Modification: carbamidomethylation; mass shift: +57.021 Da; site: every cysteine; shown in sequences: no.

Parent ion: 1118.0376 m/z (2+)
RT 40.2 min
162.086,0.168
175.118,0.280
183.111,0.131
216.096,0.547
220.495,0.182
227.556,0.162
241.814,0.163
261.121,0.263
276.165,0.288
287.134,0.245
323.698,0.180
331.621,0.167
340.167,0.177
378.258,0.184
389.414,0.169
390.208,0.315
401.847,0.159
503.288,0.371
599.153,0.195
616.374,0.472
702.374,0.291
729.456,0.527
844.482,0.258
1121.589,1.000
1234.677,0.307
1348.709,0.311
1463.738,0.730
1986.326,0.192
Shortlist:
  SQAEDQLDNINYDLIITNR 99%
Precursor mass error: -9.3 ppm
Bonds covered: 12 of 18
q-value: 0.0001
Protein: Uncharacterized protein (Fjoh_1153, A5FKT6)
Location: 316-334
Species: Flavobacterium johnsoniae
Observed mass: 2234.061 Da
Stretches of unproven order: S1-Q2, E4-L7, N11-Y12, T17-N18
Interpreted peaks: {"y1": 175.118, "b2": 216.096, "b3": 287.134, "y3": 390.208, "y4": 503.288, "y5": 616.374, "y6": 729.456, "y7": 844.482, "y9": 1121.589, "y10": 1234.677, "y11": 1348.709, "y12": 1463.738}

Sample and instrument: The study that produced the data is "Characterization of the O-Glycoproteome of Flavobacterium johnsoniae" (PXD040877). The specimen is from Flavobacterium johnsoniae UW101. The study characterises the O-glycoproteome of the gliding Bacteroidota bacterium Flavobacterium johnsoniae, identifying glycosylation sites and the major glycan structure. Cells were fractionated into membrane (cell envelope), soluble and culture fluid fractions. Each fraction was separated by SDS-PAGE into 12 bands and analysed. Sample details: strain: UW101; material: soluble fraction; extract: SDS-PAGE gel bands, trypsin digest. Cleaved with trypsin. Instrument | Orbitrap Fusion Lumos.